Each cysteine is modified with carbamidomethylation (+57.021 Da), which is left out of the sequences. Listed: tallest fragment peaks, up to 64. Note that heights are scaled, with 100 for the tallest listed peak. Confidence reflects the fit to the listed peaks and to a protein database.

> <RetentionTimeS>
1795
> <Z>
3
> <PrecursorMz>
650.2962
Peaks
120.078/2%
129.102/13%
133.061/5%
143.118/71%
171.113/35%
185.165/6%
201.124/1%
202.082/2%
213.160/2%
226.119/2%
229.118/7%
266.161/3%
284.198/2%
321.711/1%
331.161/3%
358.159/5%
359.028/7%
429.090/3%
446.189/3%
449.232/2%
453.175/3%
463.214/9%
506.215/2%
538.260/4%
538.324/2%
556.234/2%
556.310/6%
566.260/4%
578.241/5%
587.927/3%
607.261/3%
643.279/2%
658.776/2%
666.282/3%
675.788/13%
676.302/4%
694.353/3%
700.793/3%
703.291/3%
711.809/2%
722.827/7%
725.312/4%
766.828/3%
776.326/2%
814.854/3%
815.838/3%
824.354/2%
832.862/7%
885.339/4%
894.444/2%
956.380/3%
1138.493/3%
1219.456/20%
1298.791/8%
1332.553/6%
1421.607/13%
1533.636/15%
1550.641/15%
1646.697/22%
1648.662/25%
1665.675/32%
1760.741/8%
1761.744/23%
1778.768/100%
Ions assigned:
133.061,y1 +N
463.214,y4 +KSD
578.241,y5 +D
725.312,y6 +F
885.339,y7 +C
956.380,y8 +A
607.261,y10(2+) +KE
675.788,y11(2+) +H
1421.607,y12 +A
1550.641,y13 +E
1665.675,y14 +D
1778.768,y15 +L
171.113,b2 +AV
284.198,b3 +L
446.189,y4-NH3
1332.553,y11-H2O
1533.636,y13-NH3
766.828,y13-H2O(2+)
1648.662,y14-NH3
1760.741,y15-H2O
1761.744,y15-NH3
143.118,a2
185.165,int VL-CO
201.124,int LD-CO
213.160,int VL
229.118,int LD
266.161,int HK
331.161,int DKS
358.159,int LDE
453.175,int DEAH
120.078,Imm-F
Top hit: AVLDEAHKEACFDKSDN
Confidence in the match: 99%
Modified residues: only the fixed ones | Formula: C81H125N23O31S | Calculated monoisotopic mass: 1947.8633 Da | Mass error: +1.8 ppm | Bonds covered: 12 of 16 | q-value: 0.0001 | Organism: Plasmodium falciparum

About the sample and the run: The specimen is from Plasmodium falciparum 3D7. Recorded for this sample: strain: 3D7; material: schizont-stage parasites (saponin-lysed infected erythrocytes); treatment: vehicle (DMSO); time: 11 hours labelling, 34 to 45 hours post-invasion; medium: RPMI 1640 with Albumax II; extract: YnMyr-labelled proteins, neutravidin enriched. Proteolysis was carried out with trypsin. The data come from Q Exactive.